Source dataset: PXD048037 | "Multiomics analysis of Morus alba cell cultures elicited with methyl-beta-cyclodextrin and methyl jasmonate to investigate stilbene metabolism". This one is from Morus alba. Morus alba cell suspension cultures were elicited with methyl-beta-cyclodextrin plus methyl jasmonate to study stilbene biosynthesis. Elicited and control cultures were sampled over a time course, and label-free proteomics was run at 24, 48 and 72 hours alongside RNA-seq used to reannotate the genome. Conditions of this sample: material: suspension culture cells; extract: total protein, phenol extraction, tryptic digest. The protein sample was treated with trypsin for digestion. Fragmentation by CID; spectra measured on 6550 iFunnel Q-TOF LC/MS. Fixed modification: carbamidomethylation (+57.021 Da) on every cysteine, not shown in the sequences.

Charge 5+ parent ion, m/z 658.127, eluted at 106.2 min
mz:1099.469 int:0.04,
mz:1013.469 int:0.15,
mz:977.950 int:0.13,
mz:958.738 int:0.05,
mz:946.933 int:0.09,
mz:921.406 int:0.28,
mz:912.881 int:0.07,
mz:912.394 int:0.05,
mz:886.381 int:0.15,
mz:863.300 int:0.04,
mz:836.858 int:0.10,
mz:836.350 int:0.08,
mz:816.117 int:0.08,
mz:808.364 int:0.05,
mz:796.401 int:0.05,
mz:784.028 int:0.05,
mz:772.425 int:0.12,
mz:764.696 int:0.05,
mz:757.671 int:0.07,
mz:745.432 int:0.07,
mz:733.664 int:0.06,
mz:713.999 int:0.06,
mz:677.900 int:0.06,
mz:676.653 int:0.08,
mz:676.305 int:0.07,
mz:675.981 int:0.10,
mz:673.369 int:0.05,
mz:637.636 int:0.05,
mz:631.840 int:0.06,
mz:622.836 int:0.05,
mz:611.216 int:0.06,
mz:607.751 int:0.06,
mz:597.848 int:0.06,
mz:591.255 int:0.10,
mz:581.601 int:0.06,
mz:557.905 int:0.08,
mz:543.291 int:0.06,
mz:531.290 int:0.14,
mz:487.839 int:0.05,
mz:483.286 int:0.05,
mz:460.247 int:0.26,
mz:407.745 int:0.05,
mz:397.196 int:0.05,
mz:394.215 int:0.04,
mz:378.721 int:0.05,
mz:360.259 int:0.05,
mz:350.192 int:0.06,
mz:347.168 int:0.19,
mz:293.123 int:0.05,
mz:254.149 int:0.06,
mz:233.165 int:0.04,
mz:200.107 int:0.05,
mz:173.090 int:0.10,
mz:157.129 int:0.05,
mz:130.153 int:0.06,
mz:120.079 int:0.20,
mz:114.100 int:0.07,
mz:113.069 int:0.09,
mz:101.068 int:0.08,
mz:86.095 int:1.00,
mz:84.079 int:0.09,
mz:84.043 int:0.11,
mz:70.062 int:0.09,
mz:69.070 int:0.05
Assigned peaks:
* 86.10 = imm(L/I)
* 120.08 = imm(F)
* 173.09 = b2
* 347.17 = y3
* 460.25 = y4
* 531.29 = y5
* 557.91 = b15+++
* 622.84 = y12-NH3++
* 675.98 = b19+++
* 772.43 = y7
* 836.35 = b15++
* 836.86 = b15++ 13C
* 912.39 = b17-H2O++
* 921.41 = b17++
* 977.95 = b18++
* 1013.47 = b19++
Matches:
1. ATGDIHIDDHHTNEDVALAIGTAFLQALGDR (90%)
Mods: none
Elemental formula: C141H220N42O49
Share of listed intensity explained: 50%
Bonds covered: 9 of 30
Source protein: Imidazoleglycerol-phosphate dehydratase (L484_004457, W9QM52)
Residues the ladder does not order: A1-T2, G3-D15, V16-A17, I20-F24, L25-Q26, G29-R31